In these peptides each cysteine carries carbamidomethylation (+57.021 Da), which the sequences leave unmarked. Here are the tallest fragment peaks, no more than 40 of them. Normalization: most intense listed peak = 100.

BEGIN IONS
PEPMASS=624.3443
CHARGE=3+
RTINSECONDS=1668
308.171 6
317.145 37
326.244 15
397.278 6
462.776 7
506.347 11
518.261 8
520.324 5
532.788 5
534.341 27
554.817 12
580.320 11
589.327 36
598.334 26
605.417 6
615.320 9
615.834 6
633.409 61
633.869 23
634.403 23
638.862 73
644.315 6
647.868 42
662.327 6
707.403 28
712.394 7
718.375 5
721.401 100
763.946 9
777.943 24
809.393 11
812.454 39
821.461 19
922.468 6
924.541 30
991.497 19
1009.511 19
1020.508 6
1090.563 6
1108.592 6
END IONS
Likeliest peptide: VLLAHVPGHPSSVFISPGG
Confidence: near certain, 99%
Other possibilities: none
Modified residues: none; Chemical formula: C87H135N23O23; Precursor mass error: +0.5 ppm; Share of listed intensity explained: 74%; Precursor neutral mass: 1870.011 Da; Termini: one end was not made by the enzyme; Residues whose order the peaks leave open: V1-L3, P7-H9, P10-S11, P17-G19
Identified fragments:
y4 317.145
b3 326.244
b4 397.278
b5 534.341
b6 633.409
b9 924.541
b9^2 462.776
b11^2 554.817
b12^2 598.334
b13^2 647.868
b14^2 721.401
b15^2 777.943
b16^2 821.461
b12-H2O^2 589.327
b13-H2O^2 638.862
b14-H2O^2 712.394
b16-H2O^2 812.454
a5 506.347
a6 605.417
int(AHV) 308.171
int(PSSVF) 518.261

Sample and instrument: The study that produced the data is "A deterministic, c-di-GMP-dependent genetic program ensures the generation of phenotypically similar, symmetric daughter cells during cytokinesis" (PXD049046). Sample species: Myxococcus xanthus. Sample conditions: material: cells; treatment: biotin 100 µM and cephalexin 35 µg/ml; time: 4 h; medium: 1% CTT liquid medium; extract: streptavidin enrichment of biotinylated proteins, on-bead tryptic digest. Proteolysis was carried out with trypsin. Precursors were fragmented using HCD; instrument: Orbitrap Exploris 480.